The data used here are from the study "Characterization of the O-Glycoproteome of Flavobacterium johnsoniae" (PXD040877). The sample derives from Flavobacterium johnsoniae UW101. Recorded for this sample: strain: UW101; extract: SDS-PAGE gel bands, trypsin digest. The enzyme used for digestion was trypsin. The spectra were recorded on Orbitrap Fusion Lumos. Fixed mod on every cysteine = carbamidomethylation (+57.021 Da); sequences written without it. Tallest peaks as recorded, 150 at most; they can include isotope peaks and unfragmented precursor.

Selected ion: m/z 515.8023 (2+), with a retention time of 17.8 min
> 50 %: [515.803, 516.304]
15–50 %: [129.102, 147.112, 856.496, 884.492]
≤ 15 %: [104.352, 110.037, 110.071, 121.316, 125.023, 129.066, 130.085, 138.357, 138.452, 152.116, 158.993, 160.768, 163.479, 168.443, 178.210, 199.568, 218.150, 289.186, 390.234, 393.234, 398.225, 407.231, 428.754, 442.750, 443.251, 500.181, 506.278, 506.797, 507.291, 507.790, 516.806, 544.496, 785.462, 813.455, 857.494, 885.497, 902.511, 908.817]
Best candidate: KNRLETAAK 0.99
PTMs: none
Elemental formula: C43H79N15O14
Cleavages seen: 5 of 8
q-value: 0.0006
Measured neutral mass: 1029.590 Da
What each peak is: 129.10 y1-H2O, 130.09 y1-NH3, 147.11 y1, 218.15 y2, 289.19 y3, 390.23 y4, 398.23 b7-H2O++, 407.23 b7++, 442.75 b8++, 443.25 b8++ M+1, 506.80 parent-H2O++, 507.29 parent-NH3++, 507.79 parent-NH3++ M+1, 515.80 parent++, 516.30 parent++ M+1, 516.81 parent++ M+2, 785.46 a7, 813.46 b7, 856.50 a8, 857.49 a8 M+1, 884.49 b8, 885.50 b8 M+1, 902.51 y8